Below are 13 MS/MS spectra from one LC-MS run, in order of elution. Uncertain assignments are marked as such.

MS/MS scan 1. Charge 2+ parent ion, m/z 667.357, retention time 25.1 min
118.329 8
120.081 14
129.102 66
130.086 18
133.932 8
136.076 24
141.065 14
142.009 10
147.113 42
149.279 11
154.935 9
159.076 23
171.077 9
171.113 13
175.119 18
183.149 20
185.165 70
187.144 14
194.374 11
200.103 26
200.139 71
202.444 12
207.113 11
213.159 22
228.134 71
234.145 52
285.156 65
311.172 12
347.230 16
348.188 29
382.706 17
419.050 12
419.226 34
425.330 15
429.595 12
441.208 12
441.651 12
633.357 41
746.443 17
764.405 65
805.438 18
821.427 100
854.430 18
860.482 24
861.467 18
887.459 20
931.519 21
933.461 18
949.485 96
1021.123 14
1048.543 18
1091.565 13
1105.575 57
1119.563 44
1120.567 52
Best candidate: unassigned
Observed mass: 1332.699 Da

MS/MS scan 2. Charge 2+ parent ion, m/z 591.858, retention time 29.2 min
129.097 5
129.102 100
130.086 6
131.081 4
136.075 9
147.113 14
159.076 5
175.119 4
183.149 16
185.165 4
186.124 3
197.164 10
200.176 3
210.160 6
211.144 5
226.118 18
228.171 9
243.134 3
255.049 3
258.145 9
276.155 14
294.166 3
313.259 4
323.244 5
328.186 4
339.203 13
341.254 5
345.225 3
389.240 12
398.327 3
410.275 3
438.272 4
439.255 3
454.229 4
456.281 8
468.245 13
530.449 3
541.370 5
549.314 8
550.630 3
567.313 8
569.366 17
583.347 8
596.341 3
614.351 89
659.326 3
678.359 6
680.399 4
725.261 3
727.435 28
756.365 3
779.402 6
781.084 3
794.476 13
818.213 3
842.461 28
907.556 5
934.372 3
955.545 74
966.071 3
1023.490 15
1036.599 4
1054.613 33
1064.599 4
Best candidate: unknown
Observed mass: 1181.701 Da

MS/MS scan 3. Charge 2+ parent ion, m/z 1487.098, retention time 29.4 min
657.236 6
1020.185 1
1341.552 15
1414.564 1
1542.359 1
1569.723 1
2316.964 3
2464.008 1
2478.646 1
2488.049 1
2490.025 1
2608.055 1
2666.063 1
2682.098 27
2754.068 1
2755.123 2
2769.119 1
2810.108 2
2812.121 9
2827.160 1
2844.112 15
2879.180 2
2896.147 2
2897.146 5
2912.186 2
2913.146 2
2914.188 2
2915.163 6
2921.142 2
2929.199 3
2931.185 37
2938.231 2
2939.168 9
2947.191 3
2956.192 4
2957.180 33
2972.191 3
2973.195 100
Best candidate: unidentified
Observed mass: 2972.181 Da

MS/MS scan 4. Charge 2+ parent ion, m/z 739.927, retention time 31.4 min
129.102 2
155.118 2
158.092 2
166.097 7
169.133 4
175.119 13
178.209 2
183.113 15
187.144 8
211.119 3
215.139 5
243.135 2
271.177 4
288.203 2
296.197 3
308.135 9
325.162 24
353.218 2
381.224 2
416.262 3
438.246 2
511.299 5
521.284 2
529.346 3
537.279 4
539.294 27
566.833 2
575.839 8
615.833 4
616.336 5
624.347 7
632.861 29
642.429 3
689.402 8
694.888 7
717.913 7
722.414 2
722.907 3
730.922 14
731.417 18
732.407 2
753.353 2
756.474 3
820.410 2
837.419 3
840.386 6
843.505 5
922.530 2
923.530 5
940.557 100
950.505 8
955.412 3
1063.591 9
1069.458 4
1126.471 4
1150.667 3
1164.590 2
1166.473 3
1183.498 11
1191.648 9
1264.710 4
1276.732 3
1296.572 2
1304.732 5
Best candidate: SEIHKQLNQLLR
Match probability: 0.30
Runners-up: something else 0.70
Observed mass: 1477.839 Da
Matched peaks:
158.092 → y1-17
175.119 → y1
271.177 → y2-17
288.203 → y2
529.346 → y4
566.833 → y9-17(2+)
730.922 → precursor-18(2+)
731.417 → precursor-17(2+)
756.474 → y6
950.505 → b8
1191.648 → b10
1276.732 → a11
1304.732 → b11

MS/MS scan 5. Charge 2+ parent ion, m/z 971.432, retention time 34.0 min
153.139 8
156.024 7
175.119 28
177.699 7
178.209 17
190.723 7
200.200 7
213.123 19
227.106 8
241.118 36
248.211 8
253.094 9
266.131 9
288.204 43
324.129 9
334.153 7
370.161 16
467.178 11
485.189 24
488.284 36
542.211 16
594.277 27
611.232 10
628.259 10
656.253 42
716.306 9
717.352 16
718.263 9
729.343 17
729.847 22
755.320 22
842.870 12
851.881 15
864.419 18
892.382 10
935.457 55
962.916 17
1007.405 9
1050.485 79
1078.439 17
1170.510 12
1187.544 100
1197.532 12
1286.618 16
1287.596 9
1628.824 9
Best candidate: no reliable match
Observed mass: 1940.849 Da

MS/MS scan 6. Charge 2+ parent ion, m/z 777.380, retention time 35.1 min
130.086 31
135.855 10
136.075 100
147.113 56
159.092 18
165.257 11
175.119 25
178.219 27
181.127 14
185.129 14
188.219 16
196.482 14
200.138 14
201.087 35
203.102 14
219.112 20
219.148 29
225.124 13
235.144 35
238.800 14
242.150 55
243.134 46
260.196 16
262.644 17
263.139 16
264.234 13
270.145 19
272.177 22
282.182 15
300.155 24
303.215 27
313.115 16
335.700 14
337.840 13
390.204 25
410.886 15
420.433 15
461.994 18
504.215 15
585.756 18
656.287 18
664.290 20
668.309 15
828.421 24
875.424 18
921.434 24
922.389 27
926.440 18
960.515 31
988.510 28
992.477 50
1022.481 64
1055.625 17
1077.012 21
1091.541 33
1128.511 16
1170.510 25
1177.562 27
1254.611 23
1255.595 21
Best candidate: EAVYVAENASLEMK
Match probability: 0.80
Runners-up: something else 0.20
Observed mass: 1552.745 Da
Matched peaks:
130.086 → y1-17
136.075 → imm Y
147.113 → y1
201.087 → b2
300.155 → b3
921.434 → y8
992.477 → y9
1091.541 → y10
1254.611 → y11

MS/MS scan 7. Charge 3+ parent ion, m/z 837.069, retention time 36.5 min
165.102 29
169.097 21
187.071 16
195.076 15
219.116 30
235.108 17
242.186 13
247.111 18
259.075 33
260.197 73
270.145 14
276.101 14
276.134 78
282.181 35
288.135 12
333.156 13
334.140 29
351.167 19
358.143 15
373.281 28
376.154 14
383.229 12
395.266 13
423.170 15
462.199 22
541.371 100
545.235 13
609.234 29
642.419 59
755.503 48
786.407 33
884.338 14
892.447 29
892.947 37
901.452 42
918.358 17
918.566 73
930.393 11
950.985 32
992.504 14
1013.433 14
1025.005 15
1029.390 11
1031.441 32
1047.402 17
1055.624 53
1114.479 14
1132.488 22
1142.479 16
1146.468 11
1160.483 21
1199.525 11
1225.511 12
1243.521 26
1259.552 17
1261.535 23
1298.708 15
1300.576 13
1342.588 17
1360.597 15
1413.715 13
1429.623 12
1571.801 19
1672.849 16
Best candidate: ADFQM[+15.9949]VETGTDNEHYITPALLK
Match probability: 0.99
Mods: oxidation on M5 | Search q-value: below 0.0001 | From protein: Putative tail fiber protein gp53-like C-terminal domain-containing protein (Fjoh_2057, A5FI81) | Organism: Flavobacterium johnsoniae | Observed mass: 2508.185 Da | Order taken from the database: A1-D2, G9-D11, N12-E13, P18-A19, L21-K22
Matched peaks:
169.097 → internal-PA
187.071 → b2
219.116 → internal-M[+15.9949]V-28
242.186 → y2-18
247.111 → internal-M[+15.9949]V
260.197 → y2
270.145 → internal-TPA
276.101 → internal-QM[+15.9949]
276.134 → internal-FQ
282.181 → internal-PAL
334.140 → b3
358.143 → internal-M[+15.9949]VE-18
373.281 → y3
376.154 → internal-M[+15.9949]VE
383.229 → internal-ITPA
395.266 → internal-PALL
423.170 → internal-FQM[+15.9949]
462.199 → b4
541.371 → y5
545.235 → b5-64
609.234 → b5
642.419 → y6
755.503 → y7
786.407 → y14(2+)
892.447 → y16-18(2+)
892.947 → y16-17(2+)
901.452 → y16(2+)
918.566 → y8
950.985 → y17(2+)
1055.624 → y9
1261.535 → b12-64
1298.708 → y11
1571.801 → y14
1672.849 → y15

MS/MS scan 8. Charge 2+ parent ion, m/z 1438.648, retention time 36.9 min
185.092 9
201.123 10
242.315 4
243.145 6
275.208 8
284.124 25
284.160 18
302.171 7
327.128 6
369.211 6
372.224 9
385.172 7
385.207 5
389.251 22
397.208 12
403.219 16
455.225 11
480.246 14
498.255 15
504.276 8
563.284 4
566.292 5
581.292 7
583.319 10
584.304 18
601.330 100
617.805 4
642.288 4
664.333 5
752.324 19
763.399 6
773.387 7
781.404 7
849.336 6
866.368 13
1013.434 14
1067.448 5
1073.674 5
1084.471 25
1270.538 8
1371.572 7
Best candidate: unknown
Observed mass: 2875.281 Da

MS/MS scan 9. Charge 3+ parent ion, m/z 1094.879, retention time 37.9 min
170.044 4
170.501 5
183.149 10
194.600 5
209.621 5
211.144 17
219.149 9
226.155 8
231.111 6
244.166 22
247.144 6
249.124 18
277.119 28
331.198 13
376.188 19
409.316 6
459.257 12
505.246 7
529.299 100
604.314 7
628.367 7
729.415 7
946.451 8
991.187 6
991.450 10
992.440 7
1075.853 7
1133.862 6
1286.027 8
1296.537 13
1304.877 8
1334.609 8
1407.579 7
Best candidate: unassigned
Observed mass: 3281.615 Da

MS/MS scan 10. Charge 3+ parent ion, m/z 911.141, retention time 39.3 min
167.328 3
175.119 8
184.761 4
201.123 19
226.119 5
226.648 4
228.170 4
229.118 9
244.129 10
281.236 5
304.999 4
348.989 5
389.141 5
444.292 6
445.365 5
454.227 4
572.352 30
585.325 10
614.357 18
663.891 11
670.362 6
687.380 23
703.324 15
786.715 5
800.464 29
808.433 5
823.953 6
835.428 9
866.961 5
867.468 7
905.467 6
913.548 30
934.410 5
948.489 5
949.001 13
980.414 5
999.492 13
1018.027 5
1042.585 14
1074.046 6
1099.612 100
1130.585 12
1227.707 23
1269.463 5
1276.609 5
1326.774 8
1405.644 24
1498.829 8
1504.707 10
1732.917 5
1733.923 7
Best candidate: ITAAGEKDNGAEFTVTLPLQQKADTL
Match probability: 0.45
Runners-up: YTAKVNTTGNYTINLRVATPYNTR 0.10; something else 0.45
Another sequence also explains some of the peaks.
Observed mass: 2730.401 Da
Matched peaks, taking the likeliest candidate:
614.357 → y11(2+)
663.891 → y12(2+)
905.467 → precursor-17(3+)
1227.707 → y11
1326.774 → y12

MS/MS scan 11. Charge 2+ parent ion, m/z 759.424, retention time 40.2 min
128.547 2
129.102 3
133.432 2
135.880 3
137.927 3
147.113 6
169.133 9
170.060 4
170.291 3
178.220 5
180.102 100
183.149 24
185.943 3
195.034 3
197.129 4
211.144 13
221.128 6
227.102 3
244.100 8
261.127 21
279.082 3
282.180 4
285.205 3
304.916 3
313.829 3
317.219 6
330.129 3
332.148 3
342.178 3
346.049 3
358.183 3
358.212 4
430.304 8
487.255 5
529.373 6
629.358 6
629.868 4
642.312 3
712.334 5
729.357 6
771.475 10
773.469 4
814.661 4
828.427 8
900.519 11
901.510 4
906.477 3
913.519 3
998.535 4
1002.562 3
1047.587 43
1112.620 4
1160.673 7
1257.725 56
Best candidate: none found
Observed mass: 1516.833 Da

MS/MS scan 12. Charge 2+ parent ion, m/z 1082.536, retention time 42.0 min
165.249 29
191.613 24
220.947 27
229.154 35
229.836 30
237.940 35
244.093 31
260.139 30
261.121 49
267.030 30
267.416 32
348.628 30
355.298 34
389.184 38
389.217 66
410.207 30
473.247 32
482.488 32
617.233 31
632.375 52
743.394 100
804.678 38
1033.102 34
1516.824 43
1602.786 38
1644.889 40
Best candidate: unknown
Observed mass: 2163.057 Da

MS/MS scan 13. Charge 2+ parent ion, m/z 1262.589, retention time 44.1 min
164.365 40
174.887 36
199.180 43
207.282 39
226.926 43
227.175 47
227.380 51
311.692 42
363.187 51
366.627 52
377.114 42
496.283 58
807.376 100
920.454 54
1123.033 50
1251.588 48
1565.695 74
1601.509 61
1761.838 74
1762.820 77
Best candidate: LIEEDYPVWEDASGISDEITDK
Match probability: 0.90
Mods: none | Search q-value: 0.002 | From protein: DUF1963 domain-containing protein (Fjoh_2142, A5FI00) | Organism: Flavobacterium johnsoniae | Observed mass: 2523.163 Da | Order taken from the database: E3-V8, W9-G14, S16-I19, T20-K22
Matched peaks:
199.180 → a2
227.175 → b2
363.187 → y3
807.376 → y7
920.454 → y8
1565.695 → y14

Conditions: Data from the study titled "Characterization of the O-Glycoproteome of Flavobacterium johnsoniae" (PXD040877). The analysed material came from Flavobacterium johnsoniae UW101. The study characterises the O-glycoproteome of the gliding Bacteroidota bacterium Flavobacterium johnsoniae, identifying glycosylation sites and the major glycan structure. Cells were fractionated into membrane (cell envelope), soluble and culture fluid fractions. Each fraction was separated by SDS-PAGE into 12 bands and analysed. Recorded for this sample: strain: UW101; extract: SDS-PAGE gel bands, trypsin digest. Enzyme used for proteolysis: trypsin. Spectrometer: Orbitrap Fusion Lumos.